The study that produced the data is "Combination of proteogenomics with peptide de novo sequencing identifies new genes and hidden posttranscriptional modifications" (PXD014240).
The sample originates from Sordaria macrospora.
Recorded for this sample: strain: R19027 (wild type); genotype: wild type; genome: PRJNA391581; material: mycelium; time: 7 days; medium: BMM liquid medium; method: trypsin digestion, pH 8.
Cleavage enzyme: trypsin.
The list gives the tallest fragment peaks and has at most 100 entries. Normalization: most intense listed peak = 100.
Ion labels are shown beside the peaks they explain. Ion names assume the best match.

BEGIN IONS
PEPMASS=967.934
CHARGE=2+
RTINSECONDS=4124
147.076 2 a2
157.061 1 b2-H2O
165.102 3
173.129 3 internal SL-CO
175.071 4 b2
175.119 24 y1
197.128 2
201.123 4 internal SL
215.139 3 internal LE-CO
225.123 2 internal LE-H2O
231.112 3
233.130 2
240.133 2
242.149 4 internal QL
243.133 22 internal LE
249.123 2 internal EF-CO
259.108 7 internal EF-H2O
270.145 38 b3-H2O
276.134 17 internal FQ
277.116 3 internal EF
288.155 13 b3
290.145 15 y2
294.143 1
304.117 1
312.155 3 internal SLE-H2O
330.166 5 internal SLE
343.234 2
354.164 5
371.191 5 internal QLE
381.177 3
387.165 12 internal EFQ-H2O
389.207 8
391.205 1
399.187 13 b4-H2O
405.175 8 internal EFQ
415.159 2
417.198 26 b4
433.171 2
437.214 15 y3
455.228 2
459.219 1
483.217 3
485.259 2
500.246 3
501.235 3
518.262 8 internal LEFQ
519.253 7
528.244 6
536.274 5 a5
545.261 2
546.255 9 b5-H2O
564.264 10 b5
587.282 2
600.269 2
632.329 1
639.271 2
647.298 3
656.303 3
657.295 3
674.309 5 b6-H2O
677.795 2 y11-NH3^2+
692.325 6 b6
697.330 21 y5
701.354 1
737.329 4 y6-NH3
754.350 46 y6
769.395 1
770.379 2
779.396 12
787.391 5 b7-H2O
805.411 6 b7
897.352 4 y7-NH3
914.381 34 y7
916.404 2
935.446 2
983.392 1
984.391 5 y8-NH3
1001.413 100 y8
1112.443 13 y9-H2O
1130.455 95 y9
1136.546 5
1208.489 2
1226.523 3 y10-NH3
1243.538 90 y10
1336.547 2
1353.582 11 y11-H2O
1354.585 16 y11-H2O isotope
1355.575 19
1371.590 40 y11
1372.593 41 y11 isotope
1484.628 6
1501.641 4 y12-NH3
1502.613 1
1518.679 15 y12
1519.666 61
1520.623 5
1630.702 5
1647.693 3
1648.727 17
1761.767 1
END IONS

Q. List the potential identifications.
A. SSLEFQLESC[Carbamidomethyl]GPYFDR
Confidence in the match: very high
Competing matches: none close

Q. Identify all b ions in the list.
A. b2, b3, b4, b5, b6 and b7.

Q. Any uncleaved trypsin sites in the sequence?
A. The peptide contains none.

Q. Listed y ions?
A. y1, y2, y3, y5, y6, y7, y8, y9, y10, y11 and y12.